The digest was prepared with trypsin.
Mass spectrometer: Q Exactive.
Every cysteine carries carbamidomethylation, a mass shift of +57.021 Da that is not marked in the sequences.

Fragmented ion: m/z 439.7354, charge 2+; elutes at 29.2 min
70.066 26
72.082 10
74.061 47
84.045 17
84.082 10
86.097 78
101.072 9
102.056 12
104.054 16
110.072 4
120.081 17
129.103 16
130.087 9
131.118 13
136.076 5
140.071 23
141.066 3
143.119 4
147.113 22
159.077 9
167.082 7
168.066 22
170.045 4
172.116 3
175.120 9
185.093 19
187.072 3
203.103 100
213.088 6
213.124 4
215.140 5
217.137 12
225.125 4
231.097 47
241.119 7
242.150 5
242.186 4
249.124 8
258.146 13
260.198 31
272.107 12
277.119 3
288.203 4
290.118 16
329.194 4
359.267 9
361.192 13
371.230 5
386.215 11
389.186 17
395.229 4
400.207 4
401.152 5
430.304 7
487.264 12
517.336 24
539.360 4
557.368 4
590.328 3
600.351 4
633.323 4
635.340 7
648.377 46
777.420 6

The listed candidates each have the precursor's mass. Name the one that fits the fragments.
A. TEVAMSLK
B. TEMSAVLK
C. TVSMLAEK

Pick B, TEMSAVLK. Match counts for b and y ions: 5 for A, 8 for B and 2 for C.

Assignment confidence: 99%
Annotated peaks: 203.103: a2, 86.097: immonium L/I, 74.061: a1, 231.097: b2, 648.377: y6, 260.198: y2, 517.336: y5, 147.113: y1, 389.186: int. MSAV, 84.045: immonium E-H2O, 129.103: y1-H2O, 104.054: immonium M, 290.118: int. MSA, 258.146: int. SAV, 102.056: immonium E, 272.107: int. MSA-H2O, 72.082: immonium V, 84.082: immonium K-NH3, 359.267: y3, 159.077: int. SA, 130.087: y1-NH3, 430.304: y4, 777.420: y7, 213.088: b2-H2O, 371.230: int. SAVL, 242.186: y2-H2O, 141.066: int. SA-H2O